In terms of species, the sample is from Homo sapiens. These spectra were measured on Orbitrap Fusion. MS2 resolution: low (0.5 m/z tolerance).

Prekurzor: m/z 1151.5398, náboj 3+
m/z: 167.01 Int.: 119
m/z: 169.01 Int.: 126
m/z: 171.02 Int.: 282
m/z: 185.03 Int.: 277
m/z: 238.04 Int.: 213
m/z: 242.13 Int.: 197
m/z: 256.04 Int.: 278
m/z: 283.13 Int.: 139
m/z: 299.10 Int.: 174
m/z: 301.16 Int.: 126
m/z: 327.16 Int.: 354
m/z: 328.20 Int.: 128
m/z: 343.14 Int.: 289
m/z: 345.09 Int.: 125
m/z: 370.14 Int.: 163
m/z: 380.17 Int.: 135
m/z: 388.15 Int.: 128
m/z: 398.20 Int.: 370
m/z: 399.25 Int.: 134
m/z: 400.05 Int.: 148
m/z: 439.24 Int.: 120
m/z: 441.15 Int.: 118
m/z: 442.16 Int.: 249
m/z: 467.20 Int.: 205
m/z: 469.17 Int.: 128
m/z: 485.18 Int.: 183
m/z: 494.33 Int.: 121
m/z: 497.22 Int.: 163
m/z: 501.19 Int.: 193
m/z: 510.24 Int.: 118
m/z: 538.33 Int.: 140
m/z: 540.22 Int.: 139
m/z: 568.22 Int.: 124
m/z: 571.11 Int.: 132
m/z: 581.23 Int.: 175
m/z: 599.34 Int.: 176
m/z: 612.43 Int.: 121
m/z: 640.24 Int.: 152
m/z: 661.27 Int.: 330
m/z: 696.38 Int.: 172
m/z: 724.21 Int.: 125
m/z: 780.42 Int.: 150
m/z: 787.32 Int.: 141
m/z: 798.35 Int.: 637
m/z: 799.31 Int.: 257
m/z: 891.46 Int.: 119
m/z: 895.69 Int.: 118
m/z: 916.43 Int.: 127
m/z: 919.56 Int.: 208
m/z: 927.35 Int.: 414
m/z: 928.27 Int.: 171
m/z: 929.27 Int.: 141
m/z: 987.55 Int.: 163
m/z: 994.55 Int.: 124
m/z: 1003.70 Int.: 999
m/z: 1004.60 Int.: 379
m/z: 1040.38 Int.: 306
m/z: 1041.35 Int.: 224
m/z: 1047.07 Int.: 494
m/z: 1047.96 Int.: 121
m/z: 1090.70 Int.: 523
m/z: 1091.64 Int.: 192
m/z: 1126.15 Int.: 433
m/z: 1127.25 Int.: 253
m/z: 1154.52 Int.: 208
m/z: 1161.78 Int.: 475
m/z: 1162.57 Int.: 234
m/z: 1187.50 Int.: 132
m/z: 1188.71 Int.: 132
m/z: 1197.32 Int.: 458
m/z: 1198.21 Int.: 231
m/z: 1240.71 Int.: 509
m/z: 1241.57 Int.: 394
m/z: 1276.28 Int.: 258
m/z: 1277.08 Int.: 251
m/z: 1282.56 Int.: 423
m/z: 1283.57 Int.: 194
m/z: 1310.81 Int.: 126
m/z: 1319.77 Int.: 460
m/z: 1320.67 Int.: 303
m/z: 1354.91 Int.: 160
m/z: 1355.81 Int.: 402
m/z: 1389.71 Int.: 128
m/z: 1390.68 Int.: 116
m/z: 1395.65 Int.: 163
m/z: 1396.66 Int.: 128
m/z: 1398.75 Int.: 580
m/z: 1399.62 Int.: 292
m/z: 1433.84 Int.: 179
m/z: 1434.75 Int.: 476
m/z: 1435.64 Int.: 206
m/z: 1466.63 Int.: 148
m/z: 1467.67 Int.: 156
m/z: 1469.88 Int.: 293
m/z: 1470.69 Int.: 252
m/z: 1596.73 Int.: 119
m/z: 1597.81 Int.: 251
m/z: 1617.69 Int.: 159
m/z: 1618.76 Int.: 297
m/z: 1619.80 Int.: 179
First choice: STAPSAAASASASAAASSPAGGGAEALELLEHC(+57.02)GVC(+57.02)R(+10.01)
Posterior probability: 0.99
Chemical formula: C133[13C]6H228N40[15N]4O54S2 | Source protein: Transcription intermediary factor 1-beta (TRIM28, Q13263) | Taxon: Homo sapiens | Measured neutral mass: 3451.598 Da | Order taken from the database: S1-A6, S9-A10, P19-A20, G21-E25, E28-L29, G34-V35
Ion assignments:
1003.70,y19^2
798.35,y6
1398.75,y29^2
1090.70,y21^2
1240.71,y25^2
1047.07,y20^2
1161.78,y23^2
1319.77,y27^2
1197.32,y24^2
1126.15,y22^2
1282.56,y10
927.35,y7
327.16,y2-H2O
661.27,y5
1040.38,y8
1469.88,y31^2
171.02,b2-H2O
185.03,y1
1276.28,y26^2
799.31,y6 M+1
1041.35,y8 M+1
919.56,y17^2
242.13,b3-H2O
1283.57,y10 M+1
501.19,y4
928.27,y7 M+1
1395.65,y11
497.22,b6-H2O
1467.67,b33-H2O^2
1466.63,y12
345.09,y2
568.22,b7-H2O